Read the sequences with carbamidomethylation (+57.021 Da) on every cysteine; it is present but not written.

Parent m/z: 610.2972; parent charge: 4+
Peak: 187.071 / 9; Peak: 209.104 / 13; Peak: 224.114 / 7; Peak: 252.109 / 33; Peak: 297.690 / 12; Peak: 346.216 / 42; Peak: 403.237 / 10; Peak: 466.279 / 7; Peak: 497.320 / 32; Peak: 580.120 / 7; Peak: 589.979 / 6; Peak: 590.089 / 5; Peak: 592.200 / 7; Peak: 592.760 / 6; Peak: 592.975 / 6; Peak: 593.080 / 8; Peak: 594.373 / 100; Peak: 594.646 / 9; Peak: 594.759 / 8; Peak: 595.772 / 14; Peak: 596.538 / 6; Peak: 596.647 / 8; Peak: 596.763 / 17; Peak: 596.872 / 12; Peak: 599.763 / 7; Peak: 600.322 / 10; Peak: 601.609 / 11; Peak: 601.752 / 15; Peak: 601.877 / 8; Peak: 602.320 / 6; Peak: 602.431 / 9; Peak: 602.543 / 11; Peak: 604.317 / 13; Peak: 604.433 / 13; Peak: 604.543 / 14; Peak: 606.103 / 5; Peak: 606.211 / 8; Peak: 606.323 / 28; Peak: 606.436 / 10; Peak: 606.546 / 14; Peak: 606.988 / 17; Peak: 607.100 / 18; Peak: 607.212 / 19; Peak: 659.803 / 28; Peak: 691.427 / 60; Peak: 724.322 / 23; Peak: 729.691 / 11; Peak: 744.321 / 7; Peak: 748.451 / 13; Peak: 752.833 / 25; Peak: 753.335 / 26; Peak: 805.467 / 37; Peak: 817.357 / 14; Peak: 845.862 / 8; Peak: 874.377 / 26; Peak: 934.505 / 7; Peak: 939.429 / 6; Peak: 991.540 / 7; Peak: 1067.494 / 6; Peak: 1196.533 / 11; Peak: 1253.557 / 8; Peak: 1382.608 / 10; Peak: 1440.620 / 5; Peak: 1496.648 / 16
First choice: [Carbamyl]-AHPCLRPEGEQEGEGGPPPRPK
Confidence: highly likely, 90%
Not ruled out: -
Modifications: carbamylation on the N-terminus | Molecular formula: C102H160N34O34S | Calculated monoisotopic mass: 2437.1557 Da | Precursor mass error: +1.6 ppm | Share of listed intensity explained: 57% | Backbone bonds with an ion: 10 of 21 | From protein: Zinc finger protein 579 (ZNF579, Q8NAF0) | Organism: Homo sapiens
Marked peaks: 187.071 int EG; 224.114 a2; 252.109 b2; 297.690 y5++; 346.216 y6++; 403.237 y8++; 497.320 y4; 594.373 y5; 595.772 b10++; 659.803 b11++; 691.427 y6; 724.322 b12++; 729.691 y20+++; 744.321 b13-NH3++; 748.451 y7; 752.833 b13++; 753.335 b13++ isotope; 805.467 y8; 817.357 b14++; 845.862 b15++; 874.377 b16++; 934.505 y9; 991.540 y10

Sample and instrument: The sample material stems from Homo sapiens. Conditions of this sample: strain: U2OS; treatment: hydroxyurea; time: 24 h; extract: His10-SUMO-2 conjugate purification (denaturing). Digested with trypsin. Fragmentation technique: HCD.